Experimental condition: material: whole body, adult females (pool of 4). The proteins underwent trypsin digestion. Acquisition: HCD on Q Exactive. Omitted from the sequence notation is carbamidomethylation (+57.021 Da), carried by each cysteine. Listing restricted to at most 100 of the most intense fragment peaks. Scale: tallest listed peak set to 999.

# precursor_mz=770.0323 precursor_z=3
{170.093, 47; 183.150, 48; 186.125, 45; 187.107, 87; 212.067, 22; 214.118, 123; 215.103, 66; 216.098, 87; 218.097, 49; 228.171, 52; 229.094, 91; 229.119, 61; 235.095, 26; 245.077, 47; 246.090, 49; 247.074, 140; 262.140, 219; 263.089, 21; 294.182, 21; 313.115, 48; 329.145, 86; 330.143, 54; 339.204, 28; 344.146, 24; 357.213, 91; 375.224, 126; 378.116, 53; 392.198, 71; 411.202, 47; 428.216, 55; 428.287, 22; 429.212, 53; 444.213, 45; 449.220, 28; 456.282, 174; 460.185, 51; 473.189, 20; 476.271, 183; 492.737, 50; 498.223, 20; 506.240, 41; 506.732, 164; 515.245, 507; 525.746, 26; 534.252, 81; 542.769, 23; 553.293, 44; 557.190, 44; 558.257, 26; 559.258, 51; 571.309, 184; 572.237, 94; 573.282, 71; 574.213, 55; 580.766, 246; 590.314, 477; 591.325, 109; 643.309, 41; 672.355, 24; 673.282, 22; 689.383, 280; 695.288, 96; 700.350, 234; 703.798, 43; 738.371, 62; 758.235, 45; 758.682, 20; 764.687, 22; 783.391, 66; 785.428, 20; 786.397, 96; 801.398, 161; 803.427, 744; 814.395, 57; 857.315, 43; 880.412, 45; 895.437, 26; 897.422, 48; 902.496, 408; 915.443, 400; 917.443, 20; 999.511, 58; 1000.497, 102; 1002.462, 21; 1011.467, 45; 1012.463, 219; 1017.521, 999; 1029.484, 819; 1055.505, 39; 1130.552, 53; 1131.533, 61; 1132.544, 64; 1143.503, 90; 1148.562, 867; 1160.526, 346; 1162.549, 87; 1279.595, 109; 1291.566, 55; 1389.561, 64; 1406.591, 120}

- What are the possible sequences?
  KVEVDETNNMMDVNVNTLDK, 99%

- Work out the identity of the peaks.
  186.13 (int. VN-CO), 187.11 (int. VD-CO), 214.12 (int. VN), 215.10 (int. VD), 216.10 (int. TN), 218.10 (int. NM-CO), 228.17 (b2), 229.09 (int. NN), 229.12 (int. VE), 235.10 (int. MM-CO), 245.08 (int. DE), 246.09 (int. NM), 247.07 (int. MD), 262.14 (y2), 263.09 (int. MM), 329.15 (int. DVN), 330.14 (int. TNN), 339.20 (b3-H2O), 344.15 (int. EVD), 357.21 (b3), 375.22 (y3), 378.12 (int. MMD), 392.20 (b7-H2O^2), 428.22 (int. DVNV), 428.29 (a4), 429.21 (int. NVNT), 449.22 (b8-H2O^2), 456.28 (b4), 460.19 (int. MDVN), 473.19 (int. EVDE), 476.27 (y4), 506.24 (b9-H2O^2), 506.73 (b9-NH3^2), 515.25 (b9^2), 553.29 (b5-H2O), 571.31 (b5), 573.28 (y5-NH3), 580.77 (b10^2), 590.31 (y5), 672.36 (y6-NH3), 689.38 (y6), 695.29 (b12-NH3^2), 700.35 (b6), 703.80 (b12^2), 783.39 (b7-H2O), 786.40 (y7-NH3), 801.40 (b7), 803.43 (y7), 902.50 (y8), 915.44 (b8), 999.51 (y9-H2O), 1000.50 (y9-NH3), 1011.47 (b9-H2O), 1012.46 (b9-NH3), 1017.52 (y9), 1029.48 (b9), 1130.55 (y10-H2O), 1131.53 (y10-NH3), 1132.54 (y10-NH3 isotope), 1143.50 (b10-NH3), 1148.56 (y10), 1160.53 (b10), 1279.60 (y11), 1291.57 (b11), 1389.56 (b12-NH3), 1406.59 (b12)

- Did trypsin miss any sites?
  1: after K1.